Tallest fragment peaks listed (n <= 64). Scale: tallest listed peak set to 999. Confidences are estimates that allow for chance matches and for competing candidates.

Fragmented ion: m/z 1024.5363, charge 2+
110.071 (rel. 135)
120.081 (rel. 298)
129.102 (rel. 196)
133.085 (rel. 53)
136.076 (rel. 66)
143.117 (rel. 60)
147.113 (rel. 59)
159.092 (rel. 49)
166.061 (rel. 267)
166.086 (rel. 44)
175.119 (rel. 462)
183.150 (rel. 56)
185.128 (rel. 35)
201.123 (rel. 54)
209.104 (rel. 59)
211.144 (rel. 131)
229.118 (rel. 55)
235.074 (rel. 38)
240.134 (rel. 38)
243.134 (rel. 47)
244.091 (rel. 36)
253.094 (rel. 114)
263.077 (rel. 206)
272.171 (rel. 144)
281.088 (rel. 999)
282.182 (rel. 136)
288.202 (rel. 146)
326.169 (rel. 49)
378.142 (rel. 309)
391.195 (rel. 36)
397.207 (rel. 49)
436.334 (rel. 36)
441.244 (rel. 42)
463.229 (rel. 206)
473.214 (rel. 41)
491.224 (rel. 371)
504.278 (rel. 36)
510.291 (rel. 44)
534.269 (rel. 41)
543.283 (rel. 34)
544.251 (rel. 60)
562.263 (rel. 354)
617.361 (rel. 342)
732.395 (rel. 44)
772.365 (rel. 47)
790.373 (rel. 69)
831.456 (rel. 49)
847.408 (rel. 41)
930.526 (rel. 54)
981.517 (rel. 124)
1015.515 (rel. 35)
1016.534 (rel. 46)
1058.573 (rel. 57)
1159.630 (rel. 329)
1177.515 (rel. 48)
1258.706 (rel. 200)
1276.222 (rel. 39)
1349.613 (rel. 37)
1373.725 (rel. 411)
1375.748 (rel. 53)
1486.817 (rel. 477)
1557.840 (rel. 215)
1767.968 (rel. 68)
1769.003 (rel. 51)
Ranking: {"[+27.9949]-HDPLALDVTQVVDILTDR": "90%"}
Elemental formula: C89H146N24O31; Calculated mass: 2047.0586 Da; Precursor error: -0.3 ppm; Intensity explained: 76%; Bond coverage: 15 of 17; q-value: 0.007; Protein match: Uncharacterized protein LOC118276642 (LOC118276642, A0A9R0DYB3); Protein positions: 660-677; Taxon: Spodoptera frugiperda; Measured neutral mass: 2047.058 Da
Annotated peaks:
110.071 (rel. 135) (imm(H))
120.081 (rel. 298) (?)
129.102 (rel. 196) (?)
133.085 (rel. 53) (?)
136.076 (rel. 66) (?)
143.117 (rel. 60) (?)
147.113 (rel. 59) (?)
159.092 (rel. 49) (?)
166.061 (rel. 267) (b1)
166.086 (rel. 44) (?)
175.119 (rel. 462) (y1)
183.150 (rel. 56) (internal PL-CO)
185.128 (rel. 35) (internal LA)
201.123 (rel. 54) (internal VT)
209.104 (rel. 59) (?)
211.144 (rel. 131) (internal PL)
229.118 (rel. 55) (internal LD)
235.074 (rel. 38) (?)
240.134 (rel. 38) (?)
243.134 (rel. 47) (?)
244.091 (rel. 36) (?)
253.094 (rel. 114) (a2)
263.077 (rel. 206) (b2-H2O)
272.171 (rel. 144) (?)
281.088 (rel. 999) (b2)
282.182 (rel. 136) (internal PLA)
288.202 (rel. 146) (?)
326.169 (rel. 49) (internal DPL)
378.142 (rel. 309) (b3)
391.195 (rel. 36) (y3)
397.207 (rel. 49) (internal DPLA)
436.334 (rel. 36) (?)
441.244 (rel. 42) (?)
463.229 (rel. 206) (a4)
473.214 (rel. 41) (b4-H2O)
491.224 (rel. 371) (b4)
504.278 (rel. 36) (y4)
510.291 (rel. 44) (internal PLALD)
534.269 (rel. 41) (a5)
543.283 (rel. 34) (?)
544.251 (rel. 60) (b5-H2O)
562.263 (rel. 354) (b5)
617.361 (rel. 342) (y5)
732.395 (rel. 44) (y6)
772.365 (rel. 47) (b7-H2O)
790.373 (rel. 69) (b7)
831.456 (rel. 49) (y7)
847.408 (rel. 41) (?)
930.526 (rel. 54) (y8)
981.517 (rel. 124) (?)
1015.515 (rel. 35) (?)
1016.534 (rel. 46) (?)
1058.573 (rel. 57) (?)
1159.630 (rel. 329) (y10)
1177.515 (rel. 48) (?)
1258.706 (rel. 200) (y11)
1276.222 (rel. 39) (?)
1349.613 (rel. 37) (?)
1373.725 (rel. 411) (y12)
1375.748 (rel. 53) (?)
1486.817 (rel. 477) (y13)
1557.840 (rel. 215) (y14)
1767.968 (rel. 68) (?)
1769.003 (rel. 51) (?)

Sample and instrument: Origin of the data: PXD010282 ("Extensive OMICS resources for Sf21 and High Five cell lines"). Species in the dataset: Spodoptera frugiperda and Trichoplusia ni. Conditions of this sample: strain: Sf21; material: cells; extract: tryptic peptides, high pH reversed-phase prefractionated; method: MaxQuant Andromeda peak list, HCD FTMS. For digestion, trypsin was used. The software merged each recognised isotope cluster into one peak at charge 1.